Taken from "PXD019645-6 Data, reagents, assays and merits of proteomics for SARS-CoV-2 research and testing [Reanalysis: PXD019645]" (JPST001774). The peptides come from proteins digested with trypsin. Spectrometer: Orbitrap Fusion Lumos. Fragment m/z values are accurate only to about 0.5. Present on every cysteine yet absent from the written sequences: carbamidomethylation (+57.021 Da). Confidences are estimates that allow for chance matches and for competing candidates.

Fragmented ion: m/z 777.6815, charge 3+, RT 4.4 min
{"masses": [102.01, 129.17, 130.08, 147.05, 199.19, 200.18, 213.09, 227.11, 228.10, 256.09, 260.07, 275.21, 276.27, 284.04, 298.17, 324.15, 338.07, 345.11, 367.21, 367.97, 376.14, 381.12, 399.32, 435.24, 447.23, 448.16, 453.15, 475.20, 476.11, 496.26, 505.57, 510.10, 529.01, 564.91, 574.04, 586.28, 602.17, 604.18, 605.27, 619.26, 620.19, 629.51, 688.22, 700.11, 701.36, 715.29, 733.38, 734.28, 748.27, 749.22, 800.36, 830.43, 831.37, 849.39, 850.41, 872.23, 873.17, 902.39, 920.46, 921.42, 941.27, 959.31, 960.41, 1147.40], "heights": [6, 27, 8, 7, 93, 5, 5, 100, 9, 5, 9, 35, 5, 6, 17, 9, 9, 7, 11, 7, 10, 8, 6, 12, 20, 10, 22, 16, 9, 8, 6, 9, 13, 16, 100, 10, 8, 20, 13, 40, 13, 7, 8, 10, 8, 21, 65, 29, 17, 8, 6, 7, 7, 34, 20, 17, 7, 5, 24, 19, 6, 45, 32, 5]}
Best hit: KSCVEEPEPEPEATEGDGDKK (very strong)
Chemical formula: C95H151N25O41S
Error: +0.3 ppm
Share of listed intensity explained: 55%
Cleavages seen: 15 of 20
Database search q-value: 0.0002
Measured neutral mass: 2330.023 Da
Peaks accounted for:
y1 147.05
y2 275.21
y4 447.23
y6 619.26
y7 748.27
y8 849.39
y9 920.46
y11²⁺ 574.04
y15²⁺ 800.36
b3 376.14
b4 475.20
b5 604.18
b6 733.38
b6²⁺ 367.21
b7 830.43
b8 959.31
b9²⁺ 529.01
y6-NH3 602.17
y8-H2O 831.37
y9-H2O 902.39
y11-H2O²⁺ 564.91
b5-H2O 586.28
b6-H2O 715.29
y6 iso1 620.19
b6 iso1 734.28
y7 iso1 749.22
y8 iso1 850.41
b8 iso1 960.41